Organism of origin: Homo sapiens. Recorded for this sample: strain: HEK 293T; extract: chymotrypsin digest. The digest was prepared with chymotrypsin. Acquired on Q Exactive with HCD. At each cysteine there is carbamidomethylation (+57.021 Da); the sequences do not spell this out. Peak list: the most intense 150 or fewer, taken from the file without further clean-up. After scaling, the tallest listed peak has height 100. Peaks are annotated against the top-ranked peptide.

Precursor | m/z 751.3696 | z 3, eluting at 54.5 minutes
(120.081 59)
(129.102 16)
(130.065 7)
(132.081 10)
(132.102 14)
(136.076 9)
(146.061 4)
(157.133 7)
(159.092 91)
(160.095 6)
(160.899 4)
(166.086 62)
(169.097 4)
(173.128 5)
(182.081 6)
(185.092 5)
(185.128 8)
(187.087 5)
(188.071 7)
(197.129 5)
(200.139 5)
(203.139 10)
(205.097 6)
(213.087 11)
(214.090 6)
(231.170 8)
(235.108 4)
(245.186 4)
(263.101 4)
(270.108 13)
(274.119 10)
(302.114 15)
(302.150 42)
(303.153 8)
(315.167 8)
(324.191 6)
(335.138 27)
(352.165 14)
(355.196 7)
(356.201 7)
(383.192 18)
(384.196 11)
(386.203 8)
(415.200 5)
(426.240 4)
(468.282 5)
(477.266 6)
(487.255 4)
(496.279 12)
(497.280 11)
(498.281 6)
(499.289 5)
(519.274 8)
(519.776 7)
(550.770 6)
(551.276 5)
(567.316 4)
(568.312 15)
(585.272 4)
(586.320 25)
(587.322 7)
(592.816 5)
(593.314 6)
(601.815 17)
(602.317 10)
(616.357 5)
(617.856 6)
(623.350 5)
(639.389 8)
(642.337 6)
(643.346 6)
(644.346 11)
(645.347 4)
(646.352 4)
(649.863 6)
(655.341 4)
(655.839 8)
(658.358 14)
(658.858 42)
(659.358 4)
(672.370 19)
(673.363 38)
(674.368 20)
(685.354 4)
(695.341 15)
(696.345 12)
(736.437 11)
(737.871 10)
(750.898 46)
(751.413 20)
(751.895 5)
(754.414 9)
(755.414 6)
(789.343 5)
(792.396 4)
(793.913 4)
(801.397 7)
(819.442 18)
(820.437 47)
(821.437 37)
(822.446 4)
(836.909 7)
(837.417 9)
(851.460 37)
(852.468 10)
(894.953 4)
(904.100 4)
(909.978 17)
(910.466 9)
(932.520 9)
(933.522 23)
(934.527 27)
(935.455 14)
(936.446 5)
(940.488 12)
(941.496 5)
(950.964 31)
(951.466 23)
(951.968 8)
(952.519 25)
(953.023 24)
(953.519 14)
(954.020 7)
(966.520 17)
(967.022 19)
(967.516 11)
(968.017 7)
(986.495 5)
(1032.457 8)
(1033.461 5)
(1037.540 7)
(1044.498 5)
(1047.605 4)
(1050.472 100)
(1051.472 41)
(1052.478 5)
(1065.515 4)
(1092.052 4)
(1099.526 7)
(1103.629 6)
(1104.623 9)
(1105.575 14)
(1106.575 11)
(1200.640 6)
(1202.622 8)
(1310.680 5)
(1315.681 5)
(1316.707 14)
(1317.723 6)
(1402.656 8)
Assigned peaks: 120.08 = imm(F) | 159.09 = imm(W) | 160.10 = imm(W) M+1 | 166.09 = y1 | 169.10 = b2-NH3 | 185.09 = b4-NH3²⁺ | 315.17 = b3 | 352.17 = y2 | 386.20 = b4 | 415.20 = IDW internal | 487.26 = b5 | 568.31 = b6-H2O | 586.32 = b6 | 587.32 = b6 M+1 | 592.82 = y11-H2O²⁺ | 593.31 = y11-H2O²⁺ M+1 | 601.82 = y11²⁺ | 602.32 = y11²⁺ M+1 | 655.34 = b7-H2O | 673.36 = b7 | 674.37 = b7 M+1 | 792.40 = b16-H2O²⁺ | 801.40 = b16²⁺ | 820.44 = b8 | 821.44 = b8 M+1 | 822.45 = b8 M+2 | 836.91 = b17²⁺ | 837.42 = b17²⁺ M+1 | 935.46 = b9 | 950.96 = b19²⁺ | 951.47 = b19²⁺ M+1 | 951.97 = b19²⁺ M+2 | 1032.46 = b10-H2O | 1033.46 = b10-H2O M+1 | 1050.47 = b10 | 1051.47 = b10 M+1 | 1052.48 = b10 M+2 | 1105.58 = y10 | 1106.58 = y10 M+1 | 1202.62 = y11 | 1402.66 = b14
Sequence: KGEATVSFDDPPSAKAAIDWF
Confidence: confident, 99%
Molecular formula: C103H150N24O33; Calculated mass: 2251.0797 Da; Matched intensity: 42%; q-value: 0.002; Stretches of unproven order: K1-E3, P12-A14, K15-A16, I18-D19